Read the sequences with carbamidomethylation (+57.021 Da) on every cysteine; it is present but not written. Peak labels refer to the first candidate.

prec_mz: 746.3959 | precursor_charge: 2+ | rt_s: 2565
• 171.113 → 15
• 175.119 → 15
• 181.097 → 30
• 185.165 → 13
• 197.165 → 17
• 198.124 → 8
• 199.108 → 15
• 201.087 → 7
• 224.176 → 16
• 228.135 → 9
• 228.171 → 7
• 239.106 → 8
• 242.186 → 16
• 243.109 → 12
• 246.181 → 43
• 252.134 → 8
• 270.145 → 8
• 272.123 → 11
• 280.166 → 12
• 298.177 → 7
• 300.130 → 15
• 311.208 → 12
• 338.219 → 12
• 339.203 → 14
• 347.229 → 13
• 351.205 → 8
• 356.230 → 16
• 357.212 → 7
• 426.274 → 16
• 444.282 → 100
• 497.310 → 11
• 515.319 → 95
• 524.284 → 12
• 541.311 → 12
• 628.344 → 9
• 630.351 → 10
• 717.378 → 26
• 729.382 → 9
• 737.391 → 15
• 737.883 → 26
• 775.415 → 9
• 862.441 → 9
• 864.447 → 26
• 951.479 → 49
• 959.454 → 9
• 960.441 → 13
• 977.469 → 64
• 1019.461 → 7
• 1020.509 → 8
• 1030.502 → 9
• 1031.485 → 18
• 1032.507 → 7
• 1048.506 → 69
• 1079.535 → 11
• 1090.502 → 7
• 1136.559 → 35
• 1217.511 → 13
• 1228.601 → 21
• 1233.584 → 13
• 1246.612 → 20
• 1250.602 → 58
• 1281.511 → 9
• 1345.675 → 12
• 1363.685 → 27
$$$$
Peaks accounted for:
246.181 y2 +VK
347.229 y3 +T
444.282 y4 +P
515.319 y5 +A
630.351 y6 +D
717.378 y7 +S
864.447 y8 +F
951.479 y9 +S
1079.535 y10 +Q
1136.559 y11 +G
1250.602 y12 +N
1363.685 y13 +L
242.186 b2 +KL
356.230 b3 +N
541.311 b5 +GQ
628.344 b6 +S
775.415 b7 +F
862.441 b8 +S
977.469 b9 +D
1048.506 b10 +A
1246.612 b12 +PT
1345.675 b13 +V
228.171 y2-H2O
426.274 y4-H2O
497.310 y5-H2O
1233.584 y12-NH3
224.176 b2-H2O
338.219 b3-H2O
339.203 b3-NH3
524.284 b5-NH3
959.454 b9-H2O
960.441 b9-NH3
1030.502 b10-H2O
1031.485 b10-NH3
1228.601 b12-H2O
1020.509 a10
737.391 parent-H2O^2+
737.883 parent-NH3^2+
171.113 int. PT-CO
181.097 int. PT-H2O
199.108 int. PT
228.135 int. LN
252.134 int. APT-H2O
270.145 int. APT
280.166 int. PTV-H2O
298.177 int. PTV
300.130 int. NGQ
Suggested sequence: KLNGQSFSDAPTVK
Confidence: 99%
Could also be: none in contention
Chemical formula: C65H106N18O22
Bonds covered: 13 of 13
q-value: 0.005
Precursor neutral mass: 1490.777 Da
Peptide ends: one end was not made by the enzyme
Stretches of unproven order: none

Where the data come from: Proteins were proteolysed with trypsin. Tandem mass spectra were obtained on Q Exactive.